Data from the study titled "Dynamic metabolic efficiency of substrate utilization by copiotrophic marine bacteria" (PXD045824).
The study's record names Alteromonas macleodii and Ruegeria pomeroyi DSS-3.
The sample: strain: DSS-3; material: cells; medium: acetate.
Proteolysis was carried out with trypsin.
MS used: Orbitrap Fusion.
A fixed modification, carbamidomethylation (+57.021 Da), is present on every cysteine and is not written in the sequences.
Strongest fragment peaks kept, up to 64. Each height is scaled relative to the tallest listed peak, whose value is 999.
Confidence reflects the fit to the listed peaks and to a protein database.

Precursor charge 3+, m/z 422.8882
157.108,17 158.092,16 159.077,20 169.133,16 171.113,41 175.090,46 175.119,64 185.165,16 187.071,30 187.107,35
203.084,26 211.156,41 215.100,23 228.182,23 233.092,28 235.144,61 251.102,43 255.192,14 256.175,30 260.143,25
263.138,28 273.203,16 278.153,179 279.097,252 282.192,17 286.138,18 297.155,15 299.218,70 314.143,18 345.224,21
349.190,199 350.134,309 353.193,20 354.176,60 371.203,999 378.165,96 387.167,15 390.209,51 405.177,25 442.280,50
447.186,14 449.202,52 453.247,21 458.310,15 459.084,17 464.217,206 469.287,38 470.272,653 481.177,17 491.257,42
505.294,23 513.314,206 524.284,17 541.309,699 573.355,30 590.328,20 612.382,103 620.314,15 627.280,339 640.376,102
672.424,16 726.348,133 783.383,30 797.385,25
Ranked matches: {"RVDVAVYDAMK": "99%"}
Modifications: none | Formula: C55H91N15O17S | Error: -0.8 ppm | Share of listed intensity explained: 88% | Bonds covered: 8 of 10 | Observed mass: 1265.643 Da
What each peak is:
mz,ion
278.153,y2 +MK
349.190,y3 +A
464.217,y4 +D
627.280,y5 +Y
314.143,y5 2+
726.348,y6 +V
797.385,y7 +A
256.175,b2 +RV
371.203,b3 +D
470.272,b4 +V
541.309,b5 +A
640.376,b6 +V
260.143,y2-H2O
447.186,y4-NH3
353.193,b3-H2O
354.176,b3-NH3
453.247,b4-NH3
524.284,b5-NH3
228.182,a2
513.314,a5
612.382,a6
159.077,internal DA-CO
171.113,internal VA
175.090,internal AM-CO
187.071,internal DA
187.107,internal VD-CO
203.084,internal AM
215.100,internal VD
235.144,internal VY-CO
251.102,internal YD-CO
263.138,internal VY
279.097,internal YD
286.138,internal DVA
350.134,internal YDA
378.165,internal VYD
449.202,internal AVYD
481.177,internal YDAM